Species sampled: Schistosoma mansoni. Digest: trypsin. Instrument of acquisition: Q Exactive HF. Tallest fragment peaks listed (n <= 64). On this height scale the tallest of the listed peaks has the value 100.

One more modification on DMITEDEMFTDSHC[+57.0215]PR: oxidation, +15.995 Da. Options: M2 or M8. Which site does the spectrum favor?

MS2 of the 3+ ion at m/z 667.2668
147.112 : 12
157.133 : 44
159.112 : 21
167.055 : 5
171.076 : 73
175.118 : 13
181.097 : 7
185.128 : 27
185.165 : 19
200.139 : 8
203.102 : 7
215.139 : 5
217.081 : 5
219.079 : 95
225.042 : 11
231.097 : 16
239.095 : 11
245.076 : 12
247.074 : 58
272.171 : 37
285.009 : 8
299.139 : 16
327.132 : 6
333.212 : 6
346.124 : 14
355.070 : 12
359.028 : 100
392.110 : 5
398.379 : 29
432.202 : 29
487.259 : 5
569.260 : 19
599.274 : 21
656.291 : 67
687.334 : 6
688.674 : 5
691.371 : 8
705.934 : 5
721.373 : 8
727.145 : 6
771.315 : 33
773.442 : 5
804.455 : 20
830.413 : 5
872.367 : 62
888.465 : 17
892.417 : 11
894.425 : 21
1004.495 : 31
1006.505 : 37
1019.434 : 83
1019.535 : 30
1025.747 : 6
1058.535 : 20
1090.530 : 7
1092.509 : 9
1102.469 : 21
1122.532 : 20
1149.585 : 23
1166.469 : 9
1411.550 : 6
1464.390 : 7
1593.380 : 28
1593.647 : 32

The evidence from b2 at 247.074 and y9 at 1166.469 fits M8 and not M2. The site of modification is M8; the peptide is DMITEDEM[+15.9949]FTDSHC[+57.0215]PR.

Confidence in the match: very strong
Marked peaks:
| m/z | ion |
|---|---|
| 175.118 | y1 |
| 219.079 | a2 |
| 247.074 | b2 |
| 272.171 | y2 |
| 346.124 | int. TED |
| 392.110 | int. DEM[+15.9949] |
| 432.202 | y3 |
| 569.260 | y4 |
| 656.291 | y5 |
| 771.315 | y6 |
| 872.367 | y7 |
| 1019.434 | y8 |
| 1102.469 | y9-CH4SO |
| 1166.469 | y9 |